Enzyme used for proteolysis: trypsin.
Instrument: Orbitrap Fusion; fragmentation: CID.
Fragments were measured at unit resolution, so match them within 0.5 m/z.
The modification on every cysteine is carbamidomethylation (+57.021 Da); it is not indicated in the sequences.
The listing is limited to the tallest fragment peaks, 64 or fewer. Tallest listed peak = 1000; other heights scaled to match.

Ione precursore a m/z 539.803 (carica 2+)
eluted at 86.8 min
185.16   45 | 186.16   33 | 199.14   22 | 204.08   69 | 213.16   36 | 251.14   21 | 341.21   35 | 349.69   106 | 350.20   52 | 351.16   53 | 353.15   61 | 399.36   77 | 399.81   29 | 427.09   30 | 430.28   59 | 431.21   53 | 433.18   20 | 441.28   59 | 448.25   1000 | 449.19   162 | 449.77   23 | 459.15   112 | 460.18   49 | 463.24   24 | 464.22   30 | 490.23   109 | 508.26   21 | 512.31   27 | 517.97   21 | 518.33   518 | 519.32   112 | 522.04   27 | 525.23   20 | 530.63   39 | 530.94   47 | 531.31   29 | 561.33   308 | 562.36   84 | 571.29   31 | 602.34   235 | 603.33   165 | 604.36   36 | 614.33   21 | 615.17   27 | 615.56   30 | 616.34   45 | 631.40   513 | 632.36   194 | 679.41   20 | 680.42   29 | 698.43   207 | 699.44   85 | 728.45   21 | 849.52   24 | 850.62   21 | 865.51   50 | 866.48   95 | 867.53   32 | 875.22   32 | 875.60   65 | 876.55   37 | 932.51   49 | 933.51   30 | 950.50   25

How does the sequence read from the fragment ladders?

The precursor's neutral mass is 1077.591 Da, given m/z 539.803 and charge 2+.

Beginning at water plus a proton (19.018), read the y ions from the C-terminus:
y2 204.08: +185.06 = a gap that fits A + N, or G + K/Q (order open)
y3 351.16: +147.08 = F
y4 448.25: +97.09 = P
y5 561.33: +113.08 = L/I
y6 698.43: +137.10 = H
Intact peptide (MH+) less the final y ion: 380.17 = a gap of unknown composition

b-ion ladder, read starting at the N-terminus, from a single proton (1.007):
b? 518.33: +517.32 = a gap of unknown composition
b? 631.40: +113.07 = L/I
b? 728.45: +97.05 = P
b? 875.60: +147.15 = F
b? 932.51: +56.91 = G
Delta mass, final b ion to full peptide (MH+ minus water): 128.08 = K/Q

What the steps support is [gap 380.17]HLPFG(K/Q); they leave the rest open. L = Leu or Ile.

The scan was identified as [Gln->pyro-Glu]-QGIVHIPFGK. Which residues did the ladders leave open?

The gap of 380.17 is [Gln->pyro-Glu]-QGIV, calculated 380.206.
The whole peptide comes to 1077.597 Da, against 1077.591 measured.

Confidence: 0.99
Identified fragments: 204.08 -> y2, 351.16 -> y3, 448.25 -> y4, 561.33 -> y5, 698.43 -> y6, 349.69 -> y6++, 518.33 -> b5, 631.40 -> b6, 728.45 -> b7, 875.60 -> b8, 932.51 -> b9, 430.28 -> y4-H2O, 680.42 -> y6-H2O, 614.33 -> b6-NH3, 353.15 -> a4, 490.23 -> a5, 449.19 -> y4 isotope, 519.32 -> b5 isotope, 562.36 -> y5 isotope, 632.36 -> b6 isotope, 699.44 -> y6 isotope, 876.55 -> b8 isotope, 933.51 -> b9 isotope